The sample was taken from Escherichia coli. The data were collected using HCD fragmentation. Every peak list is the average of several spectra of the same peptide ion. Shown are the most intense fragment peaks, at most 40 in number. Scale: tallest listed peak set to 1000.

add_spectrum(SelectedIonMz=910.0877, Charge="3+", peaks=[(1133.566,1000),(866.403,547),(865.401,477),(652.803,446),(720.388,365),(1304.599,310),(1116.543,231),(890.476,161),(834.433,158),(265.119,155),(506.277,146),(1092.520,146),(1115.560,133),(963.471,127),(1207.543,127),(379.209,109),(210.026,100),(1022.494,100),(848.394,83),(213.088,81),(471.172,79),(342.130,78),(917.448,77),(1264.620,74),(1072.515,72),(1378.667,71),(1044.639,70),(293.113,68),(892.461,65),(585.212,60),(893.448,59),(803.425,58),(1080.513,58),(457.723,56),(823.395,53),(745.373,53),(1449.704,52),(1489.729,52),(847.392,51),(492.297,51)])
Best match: SAPSSHYTLQLSSSSN[Deamidated]YDNLNGWAK (50%) / SAPSSHYTLQLSSSSNYDNLN[Deamidated]GWAK (10%)
Positional isomers that this scan does not fully resolve.
Assigned peaks (best match): y8 at 917.448, b10 at 1072.515, y9 at 1080.513